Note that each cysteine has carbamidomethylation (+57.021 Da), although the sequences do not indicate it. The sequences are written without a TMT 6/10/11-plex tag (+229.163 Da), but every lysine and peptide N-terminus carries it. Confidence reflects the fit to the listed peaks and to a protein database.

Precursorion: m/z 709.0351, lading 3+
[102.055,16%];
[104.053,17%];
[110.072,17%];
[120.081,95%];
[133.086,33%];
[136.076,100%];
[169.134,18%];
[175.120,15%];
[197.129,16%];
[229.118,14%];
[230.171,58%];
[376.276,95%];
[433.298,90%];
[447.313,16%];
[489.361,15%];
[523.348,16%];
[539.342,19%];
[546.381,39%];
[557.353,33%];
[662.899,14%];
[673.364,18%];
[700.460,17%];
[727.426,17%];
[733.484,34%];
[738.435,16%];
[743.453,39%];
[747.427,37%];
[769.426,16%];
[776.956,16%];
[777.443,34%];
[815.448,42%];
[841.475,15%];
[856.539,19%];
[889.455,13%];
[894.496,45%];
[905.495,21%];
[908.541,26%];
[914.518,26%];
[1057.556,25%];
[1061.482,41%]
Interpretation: FLQEFYYDDELGK - confident
Intensity explained: 48%
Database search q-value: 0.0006
Protein match: DNA replication licensing factor MCM7 (Mcm7, A6KSS8)
Position in protein: 16-28
Measured neutral mass: 2124.083 Da
Matched peaks: imm(Y) at 136.076; imm(F) at 120.081; y1 at 376.276; y2 at 433.298; intact tag at 230.171; b5 at 894.496; y3 at 546.381; b4 at 747.427; b6 at 1057.556; imm(E) at 102.055

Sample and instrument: The analysed material came from Rattus norvegicus. Recorded for this sample: material: adenohypophysis; multiplexed conditions: negative control and GnRH (gonadorelin) treated. Proteolysis was carried out with trypsin. Instrument and fragmentation method: Q Exactive HF, HCD.